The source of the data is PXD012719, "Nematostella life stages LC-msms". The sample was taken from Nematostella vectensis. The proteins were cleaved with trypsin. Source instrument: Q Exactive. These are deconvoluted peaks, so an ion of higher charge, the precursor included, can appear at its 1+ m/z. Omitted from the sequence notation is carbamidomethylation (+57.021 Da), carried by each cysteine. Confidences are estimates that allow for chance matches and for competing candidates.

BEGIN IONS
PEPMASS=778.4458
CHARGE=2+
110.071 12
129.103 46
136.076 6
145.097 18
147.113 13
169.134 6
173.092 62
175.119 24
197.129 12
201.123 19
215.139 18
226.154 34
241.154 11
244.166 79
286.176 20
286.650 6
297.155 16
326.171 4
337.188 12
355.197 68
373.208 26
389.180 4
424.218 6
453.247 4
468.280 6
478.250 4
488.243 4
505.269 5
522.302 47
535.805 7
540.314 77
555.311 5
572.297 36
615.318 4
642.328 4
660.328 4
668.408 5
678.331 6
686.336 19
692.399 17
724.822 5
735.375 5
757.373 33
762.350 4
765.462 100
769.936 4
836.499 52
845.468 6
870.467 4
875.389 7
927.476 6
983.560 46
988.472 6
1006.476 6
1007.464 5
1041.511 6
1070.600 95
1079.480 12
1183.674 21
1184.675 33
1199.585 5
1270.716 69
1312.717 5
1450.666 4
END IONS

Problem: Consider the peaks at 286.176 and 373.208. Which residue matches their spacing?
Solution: With a residue mass of 87.032, serine (S) matches the gap of 87.032.

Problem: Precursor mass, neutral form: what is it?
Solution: The expression (m/z − 1.00728) × 2 evaluates to 1554.877 Da.

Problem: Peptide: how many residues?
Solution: It has 15 residues.

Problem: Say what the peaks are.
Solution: 129.103 (y1-H2O) | 145.097 (a2) | 147.113 (y1) | 173.092 (b2) | 201.123 (internal LS) | 226.154 (y2-H2O) | 244.166 (y2) | 286.176 (b3) | 297.155 (internal PAQ) | 355.197 (b4-H2O) | 373.208 (b4) | 468.280 (b5-H2O) | 522.302 (internal PKPAQ) | 535.805 (y10^2) | 540.314 (y5) | 555.311 (b6-H2O) | 668.408 (y6) | 692.399 (y13^2) | 765.462 (y7) | 769.936 (prec-NH3^2) | 836.499 (y8) | 870.467 (b9-H2O) | 983.560 (y9) | 1070.600 (y10) | 1183.674 (y11) | 1184.675 (b12) | 1270.716 (y12) | 1312.717 (b13)

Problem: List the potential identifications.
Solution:
1. TALSLSFAPKPAQPK: 99%

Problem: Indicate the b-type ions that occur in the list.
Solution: b2, b3, b4, b12 and b13.

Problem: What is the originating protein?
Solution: Anamorsin homolog (v1g167244, A7S710), residues 147 to 161.